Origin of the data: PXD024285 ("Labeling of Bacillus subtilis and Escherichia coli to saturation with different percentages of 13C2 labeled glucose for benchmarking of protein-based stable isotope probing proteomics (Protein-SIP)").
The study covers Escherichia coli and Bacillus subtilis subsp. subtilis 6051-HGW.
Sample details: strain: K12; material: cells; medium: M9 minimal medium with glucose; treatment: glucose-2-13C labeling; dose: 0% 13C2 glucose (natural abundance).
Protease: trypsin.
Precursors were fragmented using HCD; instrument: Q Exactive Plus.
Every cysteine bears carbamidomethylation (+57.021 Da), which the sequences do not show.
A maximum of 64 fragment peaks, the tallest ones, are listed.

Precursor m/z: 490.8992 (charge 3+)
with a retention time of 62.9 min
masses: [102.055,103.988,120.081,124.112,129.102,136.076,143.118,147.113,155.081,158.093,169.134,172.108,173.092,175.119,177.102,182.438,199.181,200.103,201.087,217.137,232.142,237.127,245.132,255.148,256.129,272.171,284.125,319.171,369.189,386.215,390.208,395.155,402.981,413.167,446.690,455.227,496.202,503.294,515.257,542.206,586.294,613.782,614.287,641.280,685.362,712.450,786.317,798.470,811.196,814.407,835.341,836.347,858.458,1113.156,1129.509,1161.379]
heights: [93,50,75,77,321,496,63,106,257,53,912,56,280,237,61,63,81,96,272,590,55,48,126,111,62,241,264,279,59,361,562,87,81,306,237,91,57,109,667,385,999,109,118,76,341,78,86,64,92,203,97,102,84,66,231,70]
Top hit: LMPGEEEVAENPR
Estimated confidence: 0.99
Monoisotopic mass: 1469.6820 Da | Precursor error: -4.3 ppm | Taxon: Escherichia coli | Precursor neutral mass: 1469.676 Da | Order not shown by the fragments: L1-M2, G4-E6
Peak assignments:
- 102.055: imm(E)
- 158.093: y1-NH3
- 175.119: y1
- 217.137: a2
- 245.132: b2
- 255.148: y2-NH3
- 272.171: y2
- 284.125: int. PGE
- 369.189: y3-NH3
- 386.215: y3
- 413.167: int. PGEE
- 515.257: y4
- 542.206: int. PGEEE
- 586.294: y5
- 613.782: y11^2+
- 614.287: y11^2+ isotope
- 641.280: int. PGEEEV
- 685.362: y6
- 814.407: y7
- 1129.509: y10